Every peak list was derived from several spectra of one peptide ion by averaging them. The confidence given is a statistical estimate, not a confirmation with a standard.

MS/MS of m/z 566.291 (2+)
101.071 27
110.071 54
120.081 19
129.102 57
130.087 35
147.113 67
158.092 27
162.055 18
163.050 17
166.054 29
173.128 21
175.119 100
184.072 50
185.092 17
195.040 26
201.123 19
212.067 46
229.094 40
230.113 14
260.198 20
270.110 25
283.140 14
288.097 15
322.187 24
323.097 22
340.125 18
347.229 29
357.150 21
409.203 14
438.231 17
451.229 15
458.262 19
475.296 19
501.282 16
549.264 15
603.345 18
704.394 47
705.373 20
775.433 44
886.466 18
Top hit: NNQATQQSLK
How sure: very high
Molecular formula: C45H78N16O18 | Calculated monoisotopic mass: 1130.5680 Da | Share of listed intensity explained: 45% | Bonds covered: 7 of 9 | From protein: Phosphate starvation-inducible protein PsiF (psiF, P0AFM4) | Protein's organism: Escherichia coli | Order not shown by the fragments: none
Assigned peaks: 101.071 (Imm-Q), 129.102 (y1-H2O+), 130.087 (y1-NH3+), 147.113 (y1+), 212.067 (b2-NH3+), 229.094 (b2+), 260.198 (y2+), 340.125 (b3-NH3+), 347.229 (y3+), 357.150 (b3+), 458.262 (y4-NH3+), 603.345 (y5+), 704.394 (y6+), 775.433 (y7+), 886.466 (y8-NH3+)

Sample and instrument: Source organism: Escherichia coli. Fragmented using HCD.